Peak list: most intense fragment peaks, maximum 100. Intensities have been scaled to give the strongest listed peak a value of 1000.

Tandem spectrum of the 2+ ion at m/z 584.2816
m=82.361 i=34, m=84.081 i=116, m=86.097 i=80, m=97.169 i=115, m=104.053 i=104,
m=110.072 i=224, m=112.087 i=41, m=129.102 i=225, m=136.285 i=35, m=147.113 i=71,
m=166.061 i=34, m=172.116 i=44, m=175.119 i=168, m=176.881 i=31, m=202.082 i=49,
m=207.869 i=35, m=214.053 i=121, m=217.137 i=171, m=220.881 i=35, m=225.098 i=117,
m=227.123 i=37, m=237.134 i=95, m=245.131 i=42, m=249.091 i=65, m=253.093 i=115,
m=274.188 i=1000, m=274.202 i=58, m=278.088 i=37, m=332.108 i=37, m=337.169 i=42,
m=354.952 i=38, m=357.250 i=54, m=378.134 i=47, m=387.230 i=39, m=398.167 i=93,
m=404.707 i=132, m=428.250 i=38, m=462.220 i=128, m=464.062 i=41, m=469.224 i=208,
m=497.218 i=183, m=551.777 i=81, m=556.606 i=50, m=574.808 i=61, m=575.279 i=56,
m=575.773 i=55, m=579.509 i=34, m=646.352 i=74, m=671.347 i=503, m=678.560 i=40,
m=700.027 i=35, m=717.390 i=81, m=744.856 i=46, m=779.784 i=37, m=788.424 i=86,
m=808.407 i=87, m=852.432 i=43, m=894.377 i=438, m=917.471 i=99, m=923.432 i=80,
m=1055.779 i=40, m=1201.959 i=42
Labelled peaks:
| m/z | ion |
|---|---|
| 175.119 | y1 +R |
| 274.188 | y2 +V |
| 671.347 | y6 |
| 808.407 | y7 +H |
| 404.707 | y7^2 |
| 923.432 | y8 +D |
| 462.220 | y8^2 |
| 245.131 | b2 +MI |
| 497.218 | b4 +DH |
| 894.377 | b8 |
| 227.123 | b2-H2O |
| 217.137 | a2 |
| 469.224 | a4 |
| 575.279 | precursor-H2O^2 |
| 575.773 | precursor-NH3^2 |
| 225.098 | int(DH-CO) |
| 253.093 | int(DH) |
| 398.167 | int(PQGD) |
| 86.097 | immonium L/I |
| 104.053 | immonium M |
| 110.072 | immonium H |
| 112.087 | immonium R-NH3 |
Top candidate: MIDHPQGDVR
How sure: very high
Modified residues: none
Molecular formula: C48H78N16O16S
Monoisotopic mass: 1166.5502 Da
Bonds covered: 5 of 9
Neutral mass: 1166.549 Da
Order not shown by the fragments: M1-I2, P5-D8
Likely also present: TM[Oxidation]EAAIQETR (2+, m/z 583.28): b2 249.091, b3 378.134, y5 646.352, y6 717.390, y7 788.424, y8 917.471

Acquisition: Organism: Drosophila melanogaster. Experimental condition: strain: S2R+; material: cells; genotype: control knockdown (lacZ dsRNA). Protein digestion was performed with trypsin. The spectra come from Q Exactive Plus, and fragmentation was by HCD.